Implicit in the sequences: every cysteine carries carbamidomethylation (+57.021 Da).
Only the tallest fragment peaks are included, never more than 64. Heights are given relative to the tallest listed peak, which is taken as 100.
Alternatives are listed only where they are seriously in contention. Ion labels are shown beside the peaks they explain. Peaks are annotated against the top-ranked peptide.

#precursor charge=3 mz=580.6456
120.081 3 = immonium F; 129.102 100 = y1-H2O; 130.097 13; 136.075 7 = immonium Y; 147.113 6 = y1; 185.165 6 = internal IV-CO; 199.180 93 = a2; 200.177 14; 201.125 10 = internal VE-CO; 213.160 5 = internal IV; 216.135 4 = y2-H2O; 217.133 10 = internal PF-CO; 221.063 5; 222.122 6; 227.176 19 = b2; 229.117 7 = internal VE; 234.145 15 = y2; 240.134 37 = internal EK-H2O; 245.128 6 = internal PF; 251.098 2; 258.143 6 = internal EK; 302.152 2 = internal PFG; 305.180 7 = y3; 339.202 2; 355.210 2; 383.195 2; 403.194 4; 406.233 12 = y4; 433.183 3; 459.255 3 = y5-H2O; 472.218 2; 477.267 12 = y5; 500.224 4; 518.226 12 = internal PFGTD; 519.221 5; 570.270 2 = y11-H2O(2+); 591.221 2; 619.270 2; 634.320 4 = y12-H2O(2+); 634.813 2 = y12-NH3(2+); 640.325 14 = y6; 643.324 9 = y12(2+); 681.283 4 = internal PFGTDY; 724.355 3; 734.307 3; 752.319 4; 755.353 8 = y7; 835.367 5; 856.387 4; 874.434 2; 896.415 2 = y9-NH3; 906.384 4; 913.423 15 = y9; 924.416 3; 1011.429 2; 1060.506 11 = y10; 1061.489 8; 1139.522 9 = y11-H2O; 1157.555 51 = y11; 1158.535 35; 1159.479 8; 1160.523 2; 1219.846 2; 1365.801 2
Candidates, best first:
1. LIVEKPFGTDYATASK	firm, 99%
Mods: none | Chemical formula: C80H126N18O25 | Share of listed intensity explained: 77% | Backbone bonds with an ion: 12 of 15 | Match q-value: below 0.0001 | Organism: Streptococcus pneumoniae | Stretches of unproven order: V3-E4, G8-T9

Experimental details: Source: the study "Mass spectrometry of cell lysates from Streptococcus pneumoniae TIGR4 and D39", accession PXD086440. Species in the dataset: Streptococcus pneumoniae TIGR4 and Streptococcus pneumoniae D39. Peptides were produced with trypsin as the protease. Instrument used: Q Exactive HF.